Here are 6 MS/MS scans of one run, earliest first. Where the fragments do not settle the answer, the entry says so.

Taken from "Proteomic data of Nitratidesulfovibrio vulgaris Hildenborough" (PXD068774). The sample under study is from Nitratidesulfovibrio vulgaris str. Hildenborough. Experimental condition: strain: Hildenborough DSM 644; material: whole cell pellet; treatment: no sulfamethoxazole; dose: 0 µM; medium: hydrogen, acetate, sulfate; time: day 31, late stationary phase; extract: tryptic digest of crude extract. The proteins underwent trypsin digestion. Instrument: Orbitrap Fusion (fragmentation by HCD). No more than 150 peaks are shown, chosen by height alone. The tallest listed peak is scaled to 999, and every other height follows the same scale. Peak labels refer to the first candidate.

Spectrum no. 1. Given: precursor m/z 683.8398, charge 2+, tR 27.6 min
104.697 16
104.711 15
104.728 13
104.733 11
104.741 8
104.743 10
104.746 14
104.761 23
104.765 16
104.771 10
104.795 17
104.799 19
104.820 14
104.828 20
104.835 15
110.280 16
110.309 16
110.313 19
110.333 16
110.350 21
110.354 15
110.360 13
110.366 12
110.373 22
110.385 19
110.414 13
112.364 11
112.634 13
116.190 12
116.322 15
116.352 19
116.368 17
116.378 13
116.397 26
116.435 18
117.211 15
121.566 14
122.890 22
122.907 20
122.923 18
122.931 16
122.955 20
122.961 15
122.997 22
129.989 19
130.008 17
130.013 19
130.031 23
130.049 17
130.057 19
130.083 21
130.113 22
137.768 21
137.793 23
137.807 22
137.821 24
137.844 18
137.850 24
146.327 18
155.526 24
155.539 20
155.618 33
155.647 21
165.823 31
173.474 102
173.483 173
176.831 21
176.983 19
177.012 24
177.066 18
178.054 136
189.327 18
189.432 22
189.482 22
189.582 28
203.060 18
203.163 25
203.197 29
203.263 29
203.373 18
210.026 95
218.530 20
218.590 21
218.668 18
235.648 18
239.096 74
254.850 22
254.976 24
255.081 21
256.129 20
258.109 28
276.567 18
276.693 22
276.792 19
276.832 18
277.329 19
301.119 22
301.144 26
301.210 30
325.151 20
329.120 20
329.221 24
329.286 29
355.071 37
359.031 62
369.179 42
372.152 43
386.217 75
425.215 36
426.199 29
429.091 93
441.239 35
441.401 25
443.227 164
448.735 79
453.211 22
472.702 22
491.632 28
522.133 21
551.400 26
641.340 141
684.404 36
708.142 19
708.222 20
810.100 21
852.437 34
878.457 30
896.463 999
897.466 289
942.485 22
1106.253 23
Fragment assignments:
386.217,y4
641.340,y7 +PGT
896.463,y10 +PGT
448.735,y10^2
258.109,b3 +AGE
372.152,b5 +GG
878.457,y10-H2O
453.211,b6-H2O
256.129,internal PGT
897.466,y10+i
Peptide call: AGEGGVPGTPGTPGGR
Reliability: strong, 90%

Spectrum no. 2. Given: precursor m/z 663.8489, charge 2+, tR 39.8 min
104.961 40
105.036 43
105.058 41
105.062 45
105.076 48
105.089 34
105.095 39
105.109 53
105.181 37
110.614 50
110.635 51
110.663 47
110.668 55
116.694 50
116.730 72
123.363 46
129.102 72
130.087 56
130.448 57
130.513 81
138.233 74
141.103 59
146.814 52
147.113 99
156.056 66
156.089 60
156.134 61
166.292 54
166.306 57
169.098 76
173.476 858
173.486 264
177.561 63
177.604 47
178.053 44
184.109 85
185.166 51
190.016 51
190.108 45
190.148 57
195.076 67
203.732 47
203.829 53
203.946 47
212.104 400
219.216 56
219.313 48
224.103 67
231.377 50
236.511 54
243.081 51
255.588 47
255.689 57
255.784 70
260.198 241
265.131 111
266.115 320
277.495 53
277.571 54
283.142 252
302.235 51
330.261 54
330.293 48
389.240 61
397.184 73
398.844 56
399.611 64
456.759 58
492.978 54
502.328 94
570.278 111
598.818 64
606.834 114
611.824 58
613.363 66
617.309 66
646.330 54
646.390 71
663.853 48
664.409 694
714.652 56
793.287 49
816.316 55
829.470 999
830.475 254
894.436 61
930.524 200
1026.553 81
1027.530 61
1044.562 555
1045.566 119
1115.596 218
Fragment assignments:
147.113,y1 +K
260.198,y2 +L
389.240,y3 +E
502.328,y4 +L
829.470,y7 +PTE
930.524,y8 +T
1044.562,y9 +N
1115.596,y10 +A
606.834,y11^2 +P
212.104,b2 +NP
283.142,b3 +A
397.184,b4 +N
129.102,y1-H2O
130.087,y1-NH3
613.363,y5-H2O
456.759,y8-H2O^2
1026.553,y9-H2O
1027.530,y9-NH3
195.076,b2-NH3
265.131,b3-H2O
266.115,b3-NH3
184.109,a2
663.853,precursor^2
141.103,internal PA-CO
169.098,internal PA
570.278,internal PTELE
830.475,y7+i
1045.566,y9+i
Peptide call: NPANTPTELELK
Reliability: very strong, 99%

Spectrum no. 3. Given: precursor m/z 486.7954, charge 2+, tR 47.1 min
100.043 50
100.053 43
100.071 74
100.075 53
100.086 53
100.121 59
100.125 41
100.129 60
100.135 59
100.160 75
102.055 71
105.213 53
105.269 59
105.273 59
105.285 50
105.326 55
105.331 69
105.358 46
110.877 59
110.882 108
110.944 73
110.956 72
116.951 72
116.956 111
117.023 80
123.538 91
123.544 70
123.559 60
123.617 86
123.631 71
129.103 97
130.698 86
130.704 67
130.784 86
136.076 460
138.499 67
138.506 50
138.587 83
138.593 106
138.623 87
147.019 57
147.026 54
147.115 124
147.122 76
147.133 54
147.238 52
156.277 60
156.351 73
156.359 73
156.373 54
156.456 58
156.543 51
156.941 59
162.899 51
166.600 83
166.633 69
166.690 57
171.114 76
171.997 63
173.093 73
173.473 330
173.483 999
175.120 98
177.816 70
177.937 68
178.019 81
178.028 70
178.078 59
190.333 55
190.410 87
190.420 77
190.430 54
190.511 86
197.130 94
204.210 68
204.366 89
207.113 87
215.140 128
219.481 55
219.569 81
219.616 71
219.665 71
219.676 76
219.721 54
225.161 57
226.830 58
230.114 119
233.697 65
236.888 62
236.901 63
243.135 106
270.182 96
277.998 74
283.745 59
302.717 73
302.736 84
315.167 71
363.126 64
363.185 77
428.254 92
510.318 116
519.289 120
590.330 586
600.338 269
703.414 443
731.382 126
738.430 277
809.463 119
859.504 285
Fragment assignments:
175.120,y1 +R
519.289,y5
590.330,y6 +A
703.414,y7 +I
859.504,y9 +GV
171.114,b2 +IG
270.182,b3 +V
Peptide call: IGVIASGISR
Reliability: very strong, 99%

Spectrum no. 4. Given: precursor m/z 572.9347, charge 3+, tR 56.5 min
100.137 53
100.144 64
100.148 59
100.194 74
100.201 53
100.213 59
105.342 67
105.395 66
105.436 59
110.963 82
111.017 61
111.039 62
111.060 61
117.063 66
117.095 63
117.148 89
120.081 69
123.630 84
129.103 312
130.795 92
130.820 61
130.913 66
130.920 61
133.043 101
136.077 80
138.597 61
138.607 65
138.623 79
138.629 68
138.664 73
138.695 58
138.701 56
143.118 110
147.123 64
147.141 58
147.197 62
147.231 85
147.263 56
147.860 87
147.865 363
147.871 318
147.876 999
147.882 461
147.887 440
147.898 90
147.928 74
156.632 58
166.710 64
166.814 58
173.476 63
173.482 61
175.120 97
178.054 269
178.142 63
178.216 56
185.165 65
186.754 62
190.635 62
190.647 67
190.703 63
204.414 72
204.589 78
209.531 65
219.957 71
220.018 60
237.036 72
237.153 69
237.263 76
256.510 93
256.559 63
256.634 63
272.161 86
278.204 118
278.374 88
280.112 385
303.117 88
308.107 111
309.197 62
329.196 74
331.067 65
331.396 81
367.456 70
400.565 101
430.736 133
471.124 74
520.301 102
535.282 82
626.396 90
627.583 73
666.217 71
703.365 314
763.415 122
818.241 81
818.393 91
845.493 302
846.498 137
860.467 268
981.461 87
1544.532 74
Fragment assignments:
535.282,y5
703.365,y7 +PA
818.393,y8 +D
981.461,y9 +Y
308.107,b2 +C[+57.0215]F
129.103,y1-H2O
133.043,a1
280.112,a2
120.081,Imm-F
136.077,Imm-Y
Peptide call: C[+57.0215]FVNSKYDPATGETK
Reliability: strong, 90%

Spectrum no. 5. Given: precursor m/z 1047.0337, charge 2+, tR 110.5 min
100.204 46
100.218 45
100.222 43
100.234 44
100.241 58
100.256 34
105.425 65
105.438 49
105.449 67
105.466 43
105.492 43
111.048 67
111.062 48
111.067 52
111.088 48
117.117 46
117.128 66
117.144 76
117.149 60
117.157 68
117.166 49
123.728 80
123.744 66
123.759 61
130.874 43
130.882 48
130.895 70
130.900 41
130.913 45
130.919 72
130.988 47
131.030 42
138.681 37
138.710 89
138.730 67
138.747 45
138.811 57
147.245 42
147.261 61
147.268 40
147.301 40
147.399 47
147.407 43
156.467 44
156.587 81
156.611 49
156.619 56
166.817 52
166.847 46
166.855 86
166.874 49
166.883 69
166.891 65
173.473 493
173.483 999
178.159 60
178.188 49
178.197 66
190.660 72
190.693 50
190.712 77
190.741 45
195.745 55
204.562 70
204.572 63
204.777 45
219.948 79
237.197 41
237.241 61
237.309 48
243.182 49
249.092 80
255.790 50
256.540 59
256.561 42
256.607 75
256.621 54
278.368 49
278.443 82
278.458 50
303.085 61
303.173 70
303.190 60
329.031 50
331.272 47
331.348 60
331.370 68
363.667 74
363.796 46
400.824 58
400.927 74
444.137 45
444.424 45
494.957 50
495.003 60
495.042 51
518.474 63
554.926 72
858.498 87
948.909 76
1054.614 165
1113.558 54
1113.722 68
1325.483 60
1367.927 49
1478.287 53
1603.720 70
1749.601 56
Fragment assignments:
858.498,y8
1054.614,y10 +PV
249.092,b2 +M[+15.9949]T
Peptide call: M[+15.9949]TLADGTFWPVPVTLDVSK
Reliability: weak, 60%

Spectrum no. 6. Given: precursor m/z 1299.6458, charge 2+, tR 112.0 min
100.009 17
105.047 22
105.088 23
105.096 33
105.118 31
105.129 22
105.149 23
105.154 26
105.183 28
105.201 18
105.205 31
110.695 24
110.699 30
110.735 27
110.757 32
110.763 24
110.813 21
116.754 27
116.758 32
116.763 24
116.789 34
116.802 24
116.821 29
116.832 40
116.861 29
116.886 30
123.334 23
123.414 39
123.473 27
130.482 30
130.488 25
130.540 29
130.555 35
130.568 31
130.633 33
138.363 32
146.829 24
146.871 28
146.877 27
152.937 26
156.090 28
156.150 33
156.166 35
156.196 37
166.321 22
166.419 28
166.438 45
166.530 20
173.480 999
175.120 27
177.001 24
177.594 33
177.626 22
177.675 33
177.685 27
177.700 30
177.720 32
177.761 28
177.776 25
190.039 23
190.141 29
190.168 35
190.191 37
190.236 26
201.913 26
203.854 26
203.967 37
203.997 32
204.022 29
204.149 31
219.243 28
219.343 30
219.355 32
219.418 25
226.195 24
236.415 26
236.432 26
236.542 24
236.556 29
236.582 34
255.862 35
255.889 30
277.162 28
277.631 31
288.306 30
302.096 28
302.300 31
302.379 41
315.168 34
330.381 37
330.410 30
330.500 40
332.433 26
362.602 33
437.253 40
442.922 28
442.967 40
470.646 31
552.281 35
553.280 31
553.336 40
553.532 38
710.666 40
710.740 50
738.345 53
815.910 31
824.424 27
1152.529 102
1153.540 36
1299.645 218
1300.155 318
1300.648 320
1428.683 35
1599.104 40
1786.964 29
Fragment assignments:
175.120,y1 +R
437.253,y3 +YV
552.281,y4 +D
738.345,y6 +AD
1152.529,y10
1428.683,y12 +YL
315.168,b4
824.424,b10-H2O
1299.645,precursor^2
1153.540,y10+i
1300.155,precursor^2+i
1300.648,precursor^2+2i
Peptide call: SGAVAQGLSAINTYLGKNDADDYVR
Reliability: strong, 90%